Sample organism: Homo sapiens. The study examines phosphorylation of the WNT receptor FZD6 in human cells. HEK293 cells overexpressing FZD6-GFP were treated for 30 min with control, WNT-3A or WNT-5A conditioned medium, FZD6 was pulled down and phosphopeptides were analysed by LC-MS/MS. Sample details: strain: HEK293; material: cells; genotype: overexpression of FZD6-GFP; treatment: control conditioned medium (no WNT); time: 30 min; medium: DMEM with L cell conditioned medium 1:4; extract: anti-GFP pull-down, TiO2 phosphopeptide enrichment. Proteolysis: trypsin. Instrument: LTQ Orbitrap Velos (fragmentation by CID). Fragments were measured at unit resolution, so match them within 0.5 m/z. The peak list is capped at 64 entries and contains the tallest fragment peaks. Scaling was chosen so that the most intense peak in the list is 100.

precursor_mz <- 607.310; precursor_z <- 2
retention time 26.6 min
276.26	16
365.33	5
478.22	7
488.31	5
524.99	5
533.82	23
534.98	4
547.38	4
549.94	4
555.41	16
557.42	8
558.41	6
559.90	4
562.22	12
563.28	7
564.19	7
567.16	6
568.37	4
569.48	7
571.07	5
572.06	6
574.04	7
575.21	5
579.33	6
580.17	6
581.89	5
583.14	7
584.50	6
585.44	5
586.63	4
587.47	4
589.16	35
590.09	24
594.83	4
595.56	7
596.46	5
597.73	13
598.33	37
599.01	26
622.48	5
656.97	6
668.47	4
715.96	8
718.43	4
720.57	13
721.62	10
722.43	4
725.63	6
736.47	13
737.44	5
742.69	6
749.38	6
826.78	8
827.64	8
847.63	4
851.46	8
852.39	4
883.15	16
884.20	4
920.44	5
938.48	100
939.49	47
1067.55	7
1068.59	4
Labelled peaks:
365.33,y3
736.47,y6
851.46,y7
938.48,y8
533.82,y9++
276.26,b2
478.22,b4
720.57,b6
1067.55,b9
718.43,y6-H2O
920.44,y8-H2O
579.33,a5
598.33,prec-H2O++
737.44,y6 iso1
852.39,y7 iso1
939.49,y8 iso1
1068.59,b9 iso1
Peptide: FKSDELEFAK - almost certain
Explained intensity: 45%
Cleavages seen: 7 of 9
Protein: Frizzled-6 (FZD6, O60353)
Protein positions: 190-199
Measured neutral mass: 1212.605 Da
Residues whose order the peaks leave open: E5-L6, F8-A9